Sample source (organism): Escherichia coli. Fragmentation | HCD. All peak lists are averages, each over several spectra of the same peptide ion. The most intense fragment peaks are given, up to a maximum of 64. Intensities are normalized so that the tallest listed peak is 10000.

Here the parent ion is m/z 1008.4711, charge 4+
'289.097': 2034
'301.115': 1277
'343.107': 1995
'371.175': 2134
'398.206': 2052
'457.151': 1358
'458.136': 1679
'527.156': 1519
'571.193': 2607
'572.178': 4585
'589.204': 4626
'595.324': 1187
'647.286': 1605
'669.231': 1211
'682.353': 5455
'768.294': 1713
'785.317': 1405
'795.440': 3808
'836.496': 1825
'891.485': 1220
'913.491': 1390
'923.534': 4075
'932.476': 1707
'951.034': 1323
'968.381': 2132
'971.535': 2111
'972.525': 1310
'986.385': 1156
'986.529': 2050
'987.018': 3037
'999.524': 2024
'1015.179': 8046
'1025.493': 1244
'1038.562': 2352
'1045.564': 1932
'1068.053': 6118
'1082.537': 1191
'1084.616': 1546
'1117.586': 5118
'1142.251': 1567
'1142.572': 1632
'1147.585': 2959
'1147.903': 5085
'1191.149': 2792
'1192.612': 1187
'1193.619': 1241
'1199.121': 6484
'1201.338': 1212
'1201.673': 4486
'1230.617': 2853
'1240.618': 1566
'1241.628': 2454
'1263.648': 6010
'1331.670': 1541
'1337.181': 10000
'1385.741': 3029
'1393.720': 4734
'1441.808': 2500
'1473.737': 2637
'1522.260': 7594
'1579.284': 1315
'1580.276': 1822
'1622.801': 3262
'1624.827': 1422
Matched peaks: 595.32 [y5], 682.35 [y6 +S], 795.44 [y7 +I], 923.53 [y8 +K], 1038.56 [y9 +D], 1385.74 [y12 +SFI], 986.53 [y17++], 1068.05 [y18++ +Y], 1117.59 [y19++ +V], 1199.12 [y20++ +Y], 1263.65 [y21++ +E], 1337.18 [y22++ +F], 1393.72 [y23++ +L], 1473.74 [y24++ +C(cam)], 1522.26 [y25++ +P], 1015.18 [y25+++], 1082.54 [y27+++ +SN(deam)], 1147.90 [y29+++ +PV], 289.10 [b2 +QC(cam)], 343.11 [b3-NH3], 457.15 [b4-H2O], 458.14 [b4-NH3], 572.18 [b5-H2O], 669.23 [b6-H2O], 768.29 [b7-H2O], 371.18 [internal PC(cam)L], 647.29 [internal PC(cam)LFE], 987.02 [y17++ iso1]
Peptide call: QC(cam)ADN(deam)PVSN(deam)PC(cam)LFEYVYFARPDSFIDKISVYSAR (firm)
Modified residues: carbamidomethylation on C2, deamidation on N5, deamidation on N9 and carbamidomethylation on C11
Chemical formula: C181H264N44O57S2
Calculated monoisotopic mass: 4029.8553 Da
Share of listed intensity explained: 60%